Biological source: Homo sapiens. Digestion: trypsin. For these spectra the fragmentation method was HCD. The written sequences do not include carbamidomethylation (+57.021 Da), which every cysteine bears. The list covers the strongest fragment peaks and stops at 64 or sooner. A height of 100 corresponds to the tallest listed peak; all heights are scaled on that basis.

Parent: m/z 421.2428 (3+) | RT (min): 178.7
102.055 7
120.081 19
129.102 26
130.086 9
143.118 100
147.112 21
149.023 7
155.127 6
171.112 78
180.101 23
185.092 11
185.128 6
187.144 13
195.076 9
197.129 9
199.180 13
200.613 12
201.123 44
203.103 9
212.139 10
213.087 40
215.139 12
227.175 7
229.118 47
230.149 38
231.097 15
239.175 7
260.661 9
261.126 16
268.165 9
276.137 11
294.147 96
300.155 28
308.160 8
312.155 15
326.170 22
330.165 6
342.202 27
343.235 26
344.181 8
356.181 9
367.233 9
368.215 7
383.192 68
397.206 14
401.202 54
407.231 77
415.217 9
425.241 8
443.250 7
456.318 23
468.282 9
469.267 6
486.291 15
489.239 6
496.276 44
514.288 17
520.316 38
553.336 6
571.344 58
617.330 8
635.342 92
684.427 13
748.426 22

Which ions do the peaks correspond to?
mz,ion
147.11,y1
294.15,y2
407.23,y3
520.32,y4
260.66,y4^2+
635.34,y5
748.43,y6
171.11,b2
300.16,b3
401.20,b4
514.29,b5
129.10,y1-H2O
130.09,y1-NH3
230.15,y2-CH4SO
276.14,y2-H2O
343.24,y3-CH4SO
456.32,y4-CH4SO
571.34,y5-CH4SO
617.33,y5-H2O
684.43,y6-CH4SO
383.19,b4-H2O
496.28,b5-H2O
143.12,a2
486.29,a5
187.14,internal TL-CO
197.13,internal TL-H2O
199.18,internal LL-CO
201.12,internal VE-CO
203.10,internal ET-CO
213.09,internal ET-H2O
215.14,internal TL
227.18,internal LL
229.12,internal VE
231.10,internal ET
261.13,internal IM(+15.99)
312.16,internal VET-H2O
326.17,internal ETL-H2O
330.17,internal VET
342.20,internal LLD
344.18,internal ETL
443.25,internal VETL
489.24,internal DLIM(+15.99)
102.06,imm E

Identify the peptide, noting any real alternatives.
AVETLLDLIM(+15.99)K - 0.99